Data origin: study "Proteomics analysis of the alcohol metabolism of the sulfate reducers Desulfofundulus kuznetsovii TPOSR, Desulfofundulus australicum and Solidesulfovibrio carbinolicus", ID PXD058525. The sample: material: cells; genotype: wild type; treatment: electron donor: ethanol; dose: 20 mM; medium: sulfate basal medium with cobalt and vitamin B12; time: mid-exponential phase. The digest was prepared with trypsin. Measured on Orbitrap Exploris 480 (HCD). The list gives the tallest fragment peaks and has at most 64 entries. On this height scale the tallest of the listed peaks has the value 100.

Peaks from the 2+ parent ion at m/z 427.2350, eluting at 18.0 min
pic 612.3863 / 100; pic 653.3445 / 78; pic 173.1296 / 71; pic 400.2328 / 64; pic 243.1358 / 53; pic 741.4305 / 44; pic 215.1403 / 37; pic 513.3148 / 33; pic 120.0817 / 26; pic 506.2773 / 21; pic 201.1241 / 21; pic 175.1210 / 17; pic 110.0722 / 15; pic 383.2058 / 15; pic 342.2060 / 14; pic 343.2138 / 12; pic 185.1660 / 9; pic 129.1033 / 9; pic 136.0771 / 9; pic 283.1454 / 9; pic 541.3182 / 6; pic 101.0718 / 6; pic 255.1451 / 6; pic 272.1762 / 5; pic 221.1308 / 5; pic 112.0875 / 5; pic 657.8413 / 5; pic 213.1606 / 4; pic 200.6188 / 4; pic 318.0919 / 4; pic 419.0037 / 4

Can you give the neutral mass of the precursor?
Result 852.455 Da; calc: (m/z − 1.00728) × 2.

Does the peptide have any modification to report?
No modification to report.

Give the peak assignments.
{"175.12": "y1", "272.18": "y2", "343.21": "y3", "506.28": "y4", "653.34": "y5", "201.12": "b2", "255.15": "y2-17", "173.13": "a2", "112.09": "imm. R-17", "120.08": "imm. F", "136.08": "imm. Y"}

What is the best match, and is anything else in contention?
TVFYAPR
Probability correct: 99%

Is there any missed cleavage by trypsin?
There are none.